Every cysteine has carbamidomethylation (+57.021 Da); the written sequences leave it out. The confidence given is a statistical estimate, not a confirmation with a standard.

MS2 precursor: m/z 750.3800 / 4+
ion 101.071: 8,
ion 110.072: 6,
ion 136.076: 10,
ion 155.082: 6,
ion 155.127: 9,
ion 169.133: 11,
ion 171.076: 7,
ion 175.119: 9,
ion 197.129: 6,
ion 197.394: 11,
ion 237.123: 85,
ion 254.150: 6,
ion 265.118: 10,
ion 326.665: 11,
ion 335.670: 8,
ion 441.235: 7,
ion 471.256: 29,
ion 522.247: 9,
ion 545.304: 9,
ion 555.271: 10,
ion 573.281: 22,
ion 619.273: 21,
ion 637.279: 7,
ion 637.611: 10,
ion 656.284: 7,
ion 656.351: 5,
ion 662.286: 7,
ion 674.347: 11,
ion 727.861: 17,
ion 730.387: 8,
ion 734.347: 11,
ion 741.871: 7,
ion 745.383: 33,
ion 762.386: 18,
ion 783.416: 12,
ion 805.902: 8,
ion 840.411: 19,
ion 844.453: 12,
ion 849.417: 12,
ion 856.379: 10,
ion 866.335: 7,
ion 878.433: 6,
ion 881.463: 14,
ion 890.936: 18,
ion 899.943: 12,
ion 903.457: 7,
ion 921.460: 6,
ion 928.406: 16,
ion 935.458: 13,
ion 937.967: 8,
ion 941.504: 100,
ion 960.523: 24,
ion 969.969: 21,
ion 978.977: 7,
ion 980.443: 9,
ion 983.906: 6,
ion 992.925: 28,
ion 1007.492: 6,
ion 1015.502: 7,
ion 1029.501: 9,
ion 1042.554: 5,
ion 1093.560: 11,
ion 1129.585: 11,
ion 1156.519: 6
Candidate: RM[+15.9949]APTPIPTRSPSDSSTASTPVAEQIER
Chance of being right: 99%
Formula: C124H208N38O46S; From protein: Drebrin (DBN1, Q16643); Organism: Homo sapiens; Order not shown by the fragments: R1-T5, P8-P12, S13-D14, Q25-E27
Peak identities:
- imm. Q, 101.071
- internal PV-CO, 169.133
- y1, 175.119
- internal PV, 197.129
- b6-H2O++, 326.665
- b6++, 335.670
- b12+++, 441.235
- y8++, 471.256
- y4, 545.304
- b5-H2O, 555.271
- b5, 573.281
- y5, 674.347
- y6, 745.383
- b14++, 762.386
- b7, 783.416
- b15++, 805.902
- b16-H2O++, 840.411
- y7, 844.453
- b16++, 849.417
- b17-H2O++, 890.936
- b17++, 899.943
- b18++, 935.458
- y8, 941.504
- b19-H2O++, 969.969
- b19++, 978.977
- b20++, 1029.501
- y9, 1042.554
- y10, 1129.585

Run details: The sample material stems from Homo sapiens. Sample conditions: strain: HEK293; material: cells; extract: total proteome; method: SILAC labelling; fraction: 03. The protease here was trypsin. These are HCD spectra.